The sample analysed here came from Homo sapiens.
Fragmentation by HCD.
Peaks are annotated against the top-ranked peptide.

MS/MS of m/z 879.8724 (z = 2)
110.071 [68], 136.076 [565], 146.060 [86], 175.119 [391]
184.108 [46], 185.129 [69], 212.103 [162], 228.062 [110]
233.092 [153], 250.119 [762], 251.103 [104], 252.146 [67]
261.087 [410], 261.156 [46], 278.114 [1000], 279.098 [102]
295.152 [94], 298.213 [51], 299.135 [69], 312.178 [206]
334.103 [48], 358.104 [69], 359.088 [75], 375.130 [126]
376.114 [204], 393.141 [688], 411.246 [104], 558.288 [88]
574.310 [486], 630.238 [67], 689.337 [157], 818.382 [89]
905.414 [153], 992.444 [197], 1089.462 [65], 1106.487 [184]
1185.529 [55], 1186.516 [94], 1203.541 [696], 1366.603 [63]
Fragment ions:
  110.071 immonium H
  136.076 immonium Y
  175.119 y1
  184.108 internal PN-CO
  212.103 internal PN
  250.119 a2
  251.103 internal YD-CO
  261.087 b2-NH3
  278.114 b2
  279.098 internal YD
  295.152 y2-NH3
  299.135 internal PNS
  312.178 y2
  375.130 b3-H2O
  376.114 b3-NH3
  393.141 b3
  411.246 y3
  574.310 y4
  630.238 internal PNSSED
  689.337 y5
  818.382 y6
  905.414 y7
  992.444 y8
  1089.462 y9-NH3
  1106.487 y9
  1185.529 y10-H2O
  1186.516 y10-NH3
  1203.541 y10
  1366.603 y11
Likeliest peptide: NYDYPNSSEDYVHR
ID confidence: confident, 99%
Other possibilities: nothing close
Monoisotopic mass: 1757.7281 Da
Explained intensity: 90%
Taxon: Homo sapiens
Order not fixed by the main ion series: N1-Y2